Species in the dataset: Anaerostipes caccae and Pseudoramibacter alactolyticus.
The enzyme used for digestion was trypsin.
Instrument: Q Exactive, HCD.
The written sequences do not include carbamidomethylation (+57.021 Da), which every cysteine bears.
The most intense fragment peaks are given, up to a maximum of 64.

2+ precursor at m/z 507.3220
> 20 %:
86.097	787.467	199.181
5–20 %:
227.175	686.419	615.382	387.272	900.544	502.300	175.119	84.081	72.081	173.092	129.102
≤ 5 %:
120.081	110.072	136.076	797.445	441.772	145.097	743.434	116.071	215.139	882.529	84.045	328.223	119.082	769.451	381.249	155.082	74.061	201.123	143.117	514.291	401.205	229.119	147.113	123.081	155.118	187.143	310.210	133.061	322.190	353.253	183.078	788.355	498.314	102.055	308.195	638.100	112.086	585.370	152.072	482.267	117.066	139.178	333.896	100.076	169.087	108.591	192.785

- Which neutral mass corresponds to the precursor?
  In daltons, 1012.629, from (m/z − 1.00728) × 2.

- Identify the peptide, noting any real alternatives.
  {"ILTAIDLVR": 0.99}

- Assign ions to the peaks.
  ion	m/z
Imm-V	72.081
Imm-T	74.061
Imm-L/I	86.097
Imm-R-NH3	112.086
int. TA-CO	145.097
int. TA-H2O	155.082
int. TA	173.092
y1	175.119
int. LT-CO	187.143
a2	199.181
int. ID-CO	201.123
int. LT	215.139
b2	227.175
int. ID	229.119
y5^2+	308.195
b3-H2O	310.210
b3	328.223
b4-H2O	381.249
y3	387.272
int. TAID	401.205
y8-H2O^2+	441.772
p-H2O^2+	498.314
y4	502.300
y5	615.382
y6	686.419
y7-H2O	769.451
y7	787.467
y8	900.544

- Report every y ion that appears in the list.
  y1, y3, y4, y5, y6, y7 and y8.

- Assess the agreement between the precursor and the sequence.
  The m/z should be 507.3213 in theory, so the error is +1.3 ppm.